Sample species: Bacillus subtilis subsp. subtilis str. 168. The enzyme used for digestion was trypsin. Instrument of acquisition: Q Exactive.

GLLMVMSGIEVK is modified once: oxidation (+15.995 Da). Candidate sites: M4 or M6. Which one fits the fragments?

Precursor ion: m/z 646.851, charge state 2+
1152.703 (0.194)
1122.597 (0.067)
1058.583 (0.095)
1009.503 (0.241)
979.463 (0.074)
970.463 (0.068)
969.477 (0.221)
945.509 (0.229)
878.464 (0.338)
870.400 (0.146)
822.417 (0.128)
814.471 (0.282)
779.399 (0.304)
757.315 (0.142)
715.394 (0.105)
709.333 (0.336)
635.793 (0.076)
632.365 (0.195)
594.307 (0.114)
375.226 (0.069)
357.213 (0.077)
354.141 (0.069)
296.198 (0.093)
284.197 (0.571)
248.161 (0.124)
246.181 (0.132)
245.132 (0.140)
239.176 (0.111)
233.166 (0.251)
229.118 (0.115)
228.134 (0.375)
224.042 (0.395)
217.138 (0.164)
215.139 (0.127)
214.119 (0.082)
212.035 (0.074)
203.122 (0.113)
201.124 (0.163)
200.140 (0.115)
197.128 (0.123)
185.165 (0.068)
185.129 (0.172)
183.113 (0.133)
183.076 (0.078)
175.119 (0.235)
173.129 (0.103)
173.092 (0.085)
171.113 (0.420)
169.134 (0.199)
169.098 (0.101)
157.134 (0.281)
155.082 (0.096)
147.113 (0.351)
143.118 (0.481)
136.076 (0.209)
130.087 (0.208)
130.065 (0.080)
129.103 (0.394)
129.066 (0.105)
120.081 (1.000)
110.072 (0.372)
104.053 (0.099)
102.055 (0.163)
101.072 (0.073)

Site assignment: M6 (GLLMVM[Oxidation]SGIEVK). When tested against y7 at 779.399 and y8 at 878.464, the placement at M6 holds and the placement at M4 does not.

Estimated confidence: very strong, 99%
Peaks accounted for: b3 (284.197), a2 (143.118), b2 (171.113), y1-H2O (129.103), y1 (147.113), y8 (878.464), y7 (779.399), y8-CH4SO (814.471), y9 (1009.503), y9-CH4SO (945.509), y1-NH3 (130.087), y6 (632.365), imm E (102.055), y2 (246.181), imm M (104.053), y3-H2O (357.213), y3 (375.226), y10 (1122.597)